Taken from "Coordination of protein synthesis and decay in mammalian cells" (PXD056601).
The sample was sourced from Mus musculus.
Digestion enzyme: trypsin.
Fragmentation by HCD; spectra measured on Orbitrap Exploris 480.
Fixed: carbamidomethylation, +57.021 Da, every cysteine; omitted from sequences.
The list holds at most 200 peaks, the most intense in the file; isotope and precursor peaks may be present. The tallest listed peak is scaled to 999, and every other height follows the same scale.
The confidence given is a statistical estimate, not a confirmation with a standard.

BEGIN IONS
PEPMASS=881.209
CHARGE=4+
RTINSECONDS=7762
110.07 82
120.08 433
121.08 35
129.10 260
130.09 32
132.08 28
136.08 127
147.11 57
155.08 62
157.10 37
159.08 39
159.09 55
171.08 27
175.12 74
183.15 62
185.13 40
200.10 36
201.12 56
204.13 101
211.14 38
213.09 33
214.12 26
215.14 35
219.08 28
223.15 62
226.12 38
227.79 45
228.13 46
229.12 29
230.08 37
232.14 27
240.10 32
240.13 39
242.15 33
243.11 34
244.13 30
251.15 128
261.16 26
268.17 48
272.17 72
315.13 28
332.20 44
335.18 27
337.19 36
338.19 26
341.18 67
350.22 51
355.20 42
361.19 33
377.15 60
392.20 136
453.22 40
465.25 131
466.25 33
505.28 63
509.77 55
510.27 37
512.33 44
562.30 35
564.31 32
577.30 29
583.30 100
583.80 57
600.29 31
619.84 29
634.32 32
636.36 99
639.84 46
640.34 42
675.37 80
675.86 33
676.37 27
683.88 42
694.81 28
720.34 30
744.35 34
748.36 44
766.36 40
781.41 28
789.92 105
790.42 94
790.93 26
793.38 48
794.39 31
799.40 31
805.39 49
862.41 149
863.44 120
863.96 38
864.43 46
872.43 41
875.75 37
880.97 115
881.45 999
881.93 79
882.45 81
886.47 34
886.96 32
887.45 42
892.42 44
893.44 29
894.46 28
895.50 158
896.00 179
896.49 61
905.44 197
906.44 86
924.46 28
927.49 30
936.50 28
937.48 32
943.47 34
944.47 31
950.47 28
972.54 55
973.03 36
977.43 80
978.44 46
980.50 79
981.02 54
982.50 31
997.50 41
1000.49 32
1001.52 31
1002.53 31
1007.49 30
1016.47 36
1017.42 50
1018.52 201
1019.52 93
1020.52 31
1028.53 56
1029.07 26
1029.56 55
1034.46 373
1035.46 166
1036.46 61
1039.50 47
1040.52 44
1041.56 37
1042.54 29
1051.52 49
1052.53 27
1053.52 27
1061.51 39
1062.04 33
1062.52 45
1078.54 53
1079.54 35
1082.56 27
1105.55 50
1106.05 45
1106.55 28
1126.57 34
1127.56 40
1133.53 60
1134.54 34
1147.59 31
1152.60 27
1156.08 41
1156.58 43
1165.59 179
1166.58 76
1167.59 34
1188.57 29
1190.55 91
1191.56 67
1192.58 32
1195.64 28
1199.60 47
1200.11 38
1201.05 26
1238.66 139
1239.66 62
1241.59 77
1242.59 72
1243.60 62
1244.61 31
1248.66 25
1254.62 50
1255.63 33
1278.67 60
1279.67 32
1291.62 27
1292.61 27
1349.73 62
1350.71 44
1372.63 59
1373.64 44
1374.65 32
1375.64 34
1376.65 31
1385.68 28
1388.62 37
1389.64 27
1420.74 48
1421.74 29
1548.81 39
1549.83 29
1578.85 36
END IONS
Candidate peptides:
- HLVDPIDDIFLAAQKIPGISSTGVGDGGNELGMGK 90%
Modified residues: none; Calculated mass: 3520.7872 Da; Explained intensity: 48%; Bonds covered: 28 of 34; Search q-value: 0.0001; Taxon: Mus musculus; Order not shown by the fragments: H1-L2, K15-I16, P17-G18, S20-T22
Peaks accounted for: 110.07 is immonium H; 120.08 is immonium F; 121.08 is immonium F M+1; 129.10 is y1-H2O; 130.09 is y1-NH3; 147.11 is y1; 155.08 is internal-PG; 157.10 is internal-GV; 159.08 is internal-TG; 183.15 is internal-PI-CO; 185.13 is internal-LA; 200.10 is internal-AQ; 201.12 is internal-IS; 204.13 is y2; 211.14 is internal-PI; 213.09 is internal-DP; 214.12 is internal-GVG; 223.15 is a2; 229.12 is internal-ID; 230.08 is internal-GDG; 251.15 is b2; 261.16 is internal-IF; 268.17 is internal-IPG; 332.20 is b3-H2O; 335.18 is y3; 338.19 is b6²⁺; 350.22 is b3; 355.20 is internal-PGIS; 392.20 is y4; 453.22 is b8²⁺; 465.25 is b4; 466.25 is b4 M+1; 505.28 is y5; 509.77 is b9²⁺; 510.27 is b9²⁺ M+1; 562.30 is b5; 583.30 is b10²⁺; 583.80 is b10²⁺ M+1; 634.32 is y6; 639.84 is b11²⁺; 640.34 is b11²⁺ M+1; 748.36 is y7; 805.39 is y8; 862.41 is y9; 895.50 is b16²⁺; 896.00 is b16²⁺ M+1; 896.49 is b16²⁺ M+2; 905.44 is b8; 906.44 is b8 M+1; 972.54 is b18²⁺; 977.43 is y10; 978.44 is y10 M+1; 1017.42 is y11-NH3; 1018.52 is b9; 1019.52 is b9 M+1; 1020.52 is b9 M+2; 1029.07 is b19²⁺; 1029.56 is b19²⁺ M+1; 1034.46 is y11; 1035.46 is y11 M+1; 1036.46 is y11 M+2; 1042.54 is y22-H2O²⁺; 1078.54 is y23-NH3²⁺; 1133.53 is y12; 1147.59 is b10-H2O; 1165.59 is b10; 1166.58 is b10 M+1; 1167.59 is b10 M+2; 1190.55 is y13; 1278.67 is b11; 1279.67 is b11 M+1; 1349.73 is b12; 1350.71 is b27-NH3²⁺; 1420.74 is b13; 1421.74 is b13 M+1; 1548.81 is b14